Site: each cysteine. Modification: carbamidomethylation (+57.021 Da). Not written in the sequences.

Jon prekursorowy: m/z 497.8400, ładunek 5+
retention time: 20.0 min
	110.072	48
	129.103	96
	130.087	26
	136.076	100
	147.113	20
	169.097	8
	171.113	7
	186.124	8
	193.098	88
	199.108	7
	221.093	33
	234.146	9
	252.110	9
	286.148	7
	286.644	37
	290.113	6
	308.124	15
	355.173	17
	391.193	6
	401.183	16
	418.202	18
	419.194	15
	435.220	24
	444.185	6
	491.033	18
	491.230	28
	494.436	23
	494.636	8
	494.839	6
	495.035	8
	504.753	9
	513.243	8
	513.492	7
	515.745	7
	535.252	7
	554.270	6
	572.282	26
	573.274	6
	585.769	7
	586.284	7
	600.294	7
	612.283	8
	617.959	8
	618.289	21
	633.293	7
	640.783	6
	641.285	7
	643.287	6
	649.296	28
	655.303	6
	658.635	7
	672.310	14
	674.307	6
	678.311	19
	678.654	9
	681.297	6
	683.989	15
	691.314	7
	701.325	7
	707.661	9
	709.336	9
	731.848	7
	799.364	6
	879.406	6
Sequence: KGYSPTHREEEYGKNHHNSSK
Estimated confidence: secure, 99%
Chemical formula: C105H157N35O36
Calculated monoisotopic mass: 2484.1530 Da
Bonds covered: 10 of 20
Annotation: Imm-H 110.07; y1-H2O 129.10; y1-NH3 130.09; Imm-Y 136.08; y1 147.11; b2-NH3 169.10; internal-PT-CO 171.11; b2 186.12; internal-GY-CO 193.10; internal-PT 199.11; internal-GY 221.09; y2 234.15; internal-NH 252.11; y5^2+ 286.64; internal-GYS-H2O 290.11; internal-GYS 308.12; y6^2+ 355.17; y10^3+ 391.19; b4-NH3 419.19; y4 435.22; precursor-NH3^5+ 494.44; precursor-NH3^5+ M+1 494.64; precursor-NH3^5+ M+2 494.84; y9^2+ 504.75; y5-H2O 554.27; y5 572.28; y10^2+ 586.28; y15^3+ 617.96; b11-NH3^2+ 649.30; y17^3+ 683.99; y6 709.34

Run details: Derived from Homo sapiens. Protein cleavage by trypsin. The fragmentation method was HCD.